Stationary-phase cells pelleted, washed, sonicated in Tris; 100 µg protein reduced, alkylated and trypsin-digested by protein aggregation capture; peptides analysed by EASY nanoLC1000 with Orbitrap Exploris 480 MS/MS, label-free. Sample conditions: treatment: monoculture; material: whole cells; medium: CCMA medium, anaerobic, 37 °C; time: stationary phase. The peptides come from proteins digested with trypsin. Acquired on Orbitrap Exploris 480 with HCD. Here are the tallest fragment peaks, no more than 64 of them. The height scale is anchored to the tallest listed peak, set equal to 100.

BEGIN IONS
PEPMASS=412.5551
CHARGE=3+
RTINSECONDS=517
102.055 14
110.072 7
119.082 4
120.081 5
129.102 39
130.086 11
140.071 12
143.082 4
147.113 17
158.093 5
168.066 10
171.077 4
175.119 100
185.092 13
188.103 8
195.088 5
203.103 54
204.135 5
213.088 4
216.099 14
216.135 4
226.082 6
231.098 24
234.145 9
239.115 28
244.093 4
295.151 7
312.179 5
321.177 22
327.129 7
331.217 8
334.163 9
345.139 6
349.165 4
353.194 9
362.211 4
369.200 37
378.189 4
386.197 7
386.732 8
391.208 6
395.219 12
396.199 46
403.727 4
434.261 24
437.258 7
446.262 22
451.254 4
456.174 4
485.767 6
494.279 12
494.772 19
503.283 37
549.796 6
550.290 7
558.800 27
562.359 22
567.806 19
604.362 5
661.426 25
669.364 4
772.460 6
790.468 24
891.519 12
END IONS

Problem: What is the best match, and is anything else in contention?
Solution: TENTEVKISSK
Match probability: 99%

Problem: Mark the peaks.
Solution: 147.11 y1, 234.15 y2, 321.18 y3, 434.26 y4, 562.36 y5, 661.43 y6, 331.22 y6++, 790.47 y7, 891.52 y8, 446.26 y8++, 503.28 y9++, 567.81 y10++, 231.10 b2, 345.14 b3, 129.10 y1-H2O, 130.09 y1-NH3, 216.14 y2-H2O, 772.46 y7-H2O, 386.73 y7-H2O++, 437.26 y8-H2O++, 494.28 y9-H2O++, 494.77 y9-NH3++, 558.80 y10-H2O++, 213.09 b2-H2O, 327.13 b3-H2O, 203.10 a2, 188.10 internal NT-CO, 216.10 internal NT, 226.08 internal EN-H2O, 244.09 internal EN, 102.06 immonium E

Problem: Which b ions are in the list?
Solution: b2 and b3.